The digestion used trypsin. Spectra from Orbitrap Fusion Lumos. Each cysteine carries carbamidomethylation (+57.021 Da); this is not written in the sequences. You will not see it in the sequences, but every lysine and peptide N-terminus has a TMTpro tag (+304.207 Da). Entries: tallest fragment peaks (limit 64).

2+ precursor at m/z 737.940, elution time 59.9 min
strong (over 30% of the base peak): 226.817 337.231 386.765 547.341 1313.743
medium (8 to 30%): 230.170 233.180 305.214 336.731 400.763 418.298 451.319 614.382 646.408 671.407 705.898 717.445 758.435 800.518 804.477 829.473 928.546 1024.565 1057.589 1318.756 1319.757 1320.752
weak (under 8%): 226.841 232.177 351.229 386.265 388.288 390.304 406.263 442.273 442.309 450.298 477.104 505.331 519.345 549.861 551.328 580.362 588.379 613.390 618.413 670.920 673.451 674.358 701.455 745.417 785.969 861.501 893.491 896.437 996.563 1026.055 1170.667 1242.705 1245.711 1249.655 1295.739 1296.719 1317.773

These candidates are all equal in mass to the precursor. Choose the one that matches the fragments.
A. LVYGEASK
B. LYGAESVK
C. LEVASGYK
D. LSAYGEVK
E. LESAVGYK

C = LEVASGYK. How many b and y ions match? 4 for A, 4 for B, 14 for C, 5 for D and 10 for E.

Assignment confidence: 0.99
Ion assignments: 547.341 b(2), 451.319 y(1), 829.473 y(5), 646.408 b(3), 758.435 y(4), 418.298 b(1), 717.445 b(4), 614.382 y(2), 305.214 cleaved tag, 1057.589 y(7), 671.407 y(3), 1024.565 b(7), 928.546 y(6), 804.477 b(5), 390.304 a(1), 996.563 a(7), 861.501 b(6), 618.413 a(3), 519.345 a(2)